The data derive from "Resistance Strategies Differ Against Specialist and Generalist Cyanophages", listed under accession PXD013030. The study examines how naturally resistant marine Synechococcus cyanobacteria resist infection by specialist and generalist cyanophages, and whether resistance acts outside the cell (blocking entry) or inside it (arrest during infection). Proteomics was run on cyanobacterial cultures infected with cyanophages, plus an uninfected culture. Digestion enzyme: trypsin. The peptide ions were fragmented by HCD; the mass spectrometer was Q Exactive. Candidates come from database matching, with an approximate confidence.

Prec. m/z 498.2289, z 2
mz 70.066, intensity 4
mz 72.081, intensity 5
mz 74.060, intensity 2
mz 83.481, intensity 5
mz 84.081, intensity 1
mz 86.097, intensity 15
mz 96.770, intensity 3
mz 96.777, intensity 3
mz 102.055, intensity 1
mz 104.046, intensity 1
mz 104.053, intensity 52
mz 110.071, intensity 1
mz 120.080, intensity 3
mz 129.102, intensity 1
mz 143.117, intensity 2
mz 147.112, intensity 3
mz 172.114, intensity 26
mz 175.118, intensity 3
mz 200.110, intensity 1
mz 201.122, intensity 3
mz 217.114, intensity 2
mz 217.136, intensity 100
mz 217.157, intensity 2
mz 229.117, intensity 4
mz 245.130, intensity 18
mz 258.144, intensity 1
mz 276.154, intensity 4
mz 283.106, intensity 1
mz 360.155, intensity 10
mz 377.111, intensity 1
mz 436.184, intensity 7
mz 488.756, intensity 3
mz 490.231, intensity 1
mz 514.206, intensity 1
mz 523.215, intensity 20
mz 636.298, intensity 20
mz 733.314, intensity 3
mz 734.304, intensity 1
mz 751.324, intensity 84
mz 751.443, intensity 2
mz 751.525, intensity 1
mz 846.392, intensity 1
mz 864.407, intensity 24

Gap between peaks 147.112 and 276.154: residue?
Gap: 129.042 | Match: glutamate (E) | Residue mass: 129.043

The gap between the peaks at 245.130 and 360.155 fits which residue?
The spacing of 115.025 matches aspartate (D), whose residue mass is 115.027.

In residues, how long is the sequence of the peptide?
The peptide has 8 residues.

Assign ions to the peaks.
84.081	K-NH3 immonium
86.097	L/I immonium
102.055	E immonium
104.053	M immonium
129.102	y1-H2O
147.112	y1
201.122	internal LS
217.136	a2
229.117	internal LD
245.130	b2
258.144	y2-H2O
276.154	y2
360.155	b3
377.111	internal SC(cam)E
436.184	y3
523.215	y4
636.298	y5
733.314	y6-H2O
734.304	y6-NH3
751.324	y6
846.392	y7-H2O
864.407	y7

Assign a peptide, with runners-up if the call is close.
1) MLDLSC(cam)EK | firm, 99%

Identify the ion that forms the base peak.
m/z: 217.136 | Ion: a2 | Description: the first 2 residues (ML), charge 1+, minus CO

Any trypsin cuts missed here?
No site was missed.

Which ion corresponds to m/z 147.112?
m/z 147.112 is assigned as y1, that is, the last residue (K), charge 1+.